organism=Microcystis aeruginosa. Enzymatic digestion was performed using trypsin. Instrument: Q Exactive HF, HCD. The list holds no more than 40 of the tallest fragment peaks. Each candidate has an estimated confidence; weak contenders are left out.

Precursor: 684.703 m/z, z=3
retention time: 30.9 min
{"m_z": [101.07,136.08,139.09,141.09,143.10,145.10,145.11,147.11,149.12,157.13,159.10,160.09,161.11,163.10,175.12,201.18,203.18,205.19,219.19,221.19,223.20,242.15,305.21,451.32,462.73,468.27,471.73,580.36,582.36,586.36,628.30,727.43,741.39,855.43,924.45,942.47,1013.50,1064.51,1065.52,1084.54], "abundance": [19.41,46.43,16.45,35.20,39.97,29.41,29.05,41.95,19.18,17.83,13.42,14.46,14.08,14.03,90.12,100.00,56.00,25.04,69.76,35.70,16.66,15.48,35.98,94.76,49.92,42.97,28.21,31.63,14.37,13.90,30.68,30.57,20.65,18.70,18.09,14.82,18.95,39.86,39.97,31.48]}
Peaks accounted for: 451.32 is y1 +K[+304.2054] | 580.36 is y2 +E | 727.43 is y3 +F | 468.27 is b1 +[+304.2054]-Y | 628.30 is b2 +C[+57.0215] | 741.39 is b3 +L | 855.43 is b4 +N | 942.47 is b5 +S | 1013.50 is b6 +A | 1084.54 is b7 +A | 924.45 is b5-18 | 101.07 is Q immonium | 136.08 is Y immonium | 305.21 is cleaved tag
Putative IDs:
1. [+304.2054]-YC[+57.0215]LNSAALQFEK[+304.2054]	99%
Modifications: an iTRAQ 8-plex tag on the N-terminus, carbamidomethylation on C2 and an iTRAQ 8-plex tag on K12; Formula: C78[13C]14H146N22[15N]2O26S; Share of listed intensity explained: 34%; Backbone bonds with an ion: 10 of 11; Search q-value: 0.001; From protein: Peptide methionine sulfoxide reductase MsrB (msrB, B0JRU5); Residues: 119-130; Species: Microcystis aeruginosa; Residues whose order the peaks leave open: L8-Q9